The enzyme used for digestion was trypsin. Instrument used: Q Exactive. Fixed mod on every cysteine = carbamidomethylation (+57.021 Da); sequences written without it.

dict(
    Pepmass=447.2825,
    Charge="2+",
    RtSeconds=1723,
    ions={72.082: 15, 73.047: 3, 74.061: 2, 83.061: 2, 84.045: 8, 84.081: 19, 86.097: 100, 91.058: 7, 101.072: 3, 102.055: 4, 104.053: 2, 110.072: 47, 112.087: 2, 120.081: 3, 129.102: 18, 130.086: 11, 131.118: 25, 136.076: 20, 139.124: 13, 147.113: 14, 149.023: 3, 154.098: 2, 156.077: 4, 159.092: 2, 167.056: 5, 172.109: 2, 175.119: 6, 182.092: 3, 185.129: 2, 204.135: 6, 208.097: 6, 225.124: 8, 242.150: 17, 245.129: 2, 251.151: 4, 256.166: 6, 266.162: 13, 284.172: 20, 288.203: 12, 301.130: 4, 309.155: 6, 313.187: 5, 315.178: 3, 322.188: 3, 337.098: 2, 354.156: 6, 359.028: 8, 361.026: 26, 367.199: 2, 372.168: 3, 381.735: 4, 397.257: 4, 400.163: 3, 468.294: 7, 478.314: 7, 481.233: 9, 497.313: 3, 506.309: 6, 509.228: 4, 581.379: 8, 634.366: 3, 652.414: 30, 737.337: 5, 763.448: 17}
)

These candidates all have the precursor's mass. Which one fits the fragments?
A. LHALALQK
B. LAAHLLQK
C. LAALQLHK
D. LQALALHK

Option D. The counts of b and y ions that match are 4 for A, 4 for B, 6 for C and 9 for D.

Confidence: 0.99
Annotated peaks: 84.045: imm. Q-NH3 | 84.081: imm. K-NH3 | 86.097: imm. L/I | 101.072: imm. Q | 110.072: imm. H | 129.102: y1-H2O | 130.086: y1-NH3 | 147.113: y1 | 185.129: int AL | 225.124: b2-NH3 | 242.150: b2 | 251.151: int LH | 256.166: int ALA | 266.162: y2-H2O | 284.172: y2 | 313.187: b3 | 322.188: int ALH | 397.257: y3 | 468.294: y4 | 497.313: b5 | 581.379: y5 | 652.414: y6 | 763.448: y7-NH3